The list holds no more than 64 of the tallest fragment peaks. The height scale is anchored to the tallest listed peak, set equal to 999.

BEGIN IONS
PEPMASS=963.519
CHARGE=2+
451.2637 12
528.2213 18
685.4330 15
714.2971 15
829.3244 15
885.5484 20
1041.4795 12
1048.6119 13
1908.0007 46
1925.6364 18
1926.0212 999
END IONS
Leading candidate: HENFWDLVTVLVLQGR, 0.90
Calculated mass: 1925.0159 Da
Share of listed intensity explained: 93%
Protein: Nuclear pore complex protein Nup85 (Nup85, Q8R480)
Taxon: Mus musculus
Precursor neutral mass: 1925.023 Da
Peak identities: 685.43 is y6, 885.55 is y8, 528.22 is b4, 714.30 is b5, 829.32 is b6, 1041.48 is b8, 1926.02 is p

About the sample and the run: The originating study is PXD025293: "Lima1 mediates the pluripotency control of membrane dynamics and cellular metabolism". The biological material was derived from Mus musculus. Recorded for this sample: treatment: proximity-dependent biotinylation of Lima1 interactors; extract: anti-biotin antibody enrichment of biotinylated peptides. Digestion enzyme: trypsin. The spectra were recorded on timsTOF Pro. Fragment peaks have been charge-reduced to 1+ wherever their charge could be determined.